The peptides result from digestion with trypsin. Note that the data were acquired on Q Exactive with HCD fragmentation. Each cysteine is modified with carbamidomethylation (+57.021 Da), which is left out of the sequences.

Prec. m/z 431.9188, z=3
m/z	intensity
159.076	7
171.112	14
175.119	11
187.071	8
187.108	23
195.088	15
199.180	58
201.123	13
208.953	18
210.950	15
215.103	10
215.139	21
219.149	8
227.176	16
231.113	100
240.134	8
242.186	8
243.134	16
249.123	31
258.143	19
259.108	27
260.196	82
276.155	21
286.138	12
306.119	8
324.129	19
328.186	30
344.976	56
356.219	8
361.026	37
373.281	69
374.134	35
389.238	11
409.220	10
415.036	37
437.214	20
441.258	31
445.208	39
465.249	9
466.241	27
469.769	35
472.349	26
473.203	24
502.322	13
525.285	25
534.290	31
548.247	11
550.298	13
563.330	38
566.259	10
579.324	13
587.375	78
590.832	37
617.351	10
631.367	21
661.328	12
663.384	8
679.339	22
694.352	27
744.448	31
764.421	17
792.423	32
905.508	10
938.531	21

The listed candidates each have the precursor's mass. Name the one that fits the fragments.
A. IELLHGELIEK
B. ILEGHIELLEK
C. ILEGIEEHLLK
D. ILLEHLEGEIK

B

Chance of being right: 0.99
Ions assigned: a2 at 199.180 | b2 at 227.176 | y2-H2O at 258.143 | y2 at 276.155 | EGH-H2O internal at 306.119 | EGH internal at 324.129 | b3 at 356.219 | y3 at 389.238 | LEGH internal at 437.214 | y7++ at 441.258 | y8++ at 469.769 | y4 at 502.322 | y9-H2O++ at 525.285 | y9++ at 534.290 | b5 at 550.298 | y10++ at 590.832 | y5 at 631.367 | b6 at 663.384 | y6 at 744.448 | b7 at 792.423 | b8 at 905.508 | y8 at 938.531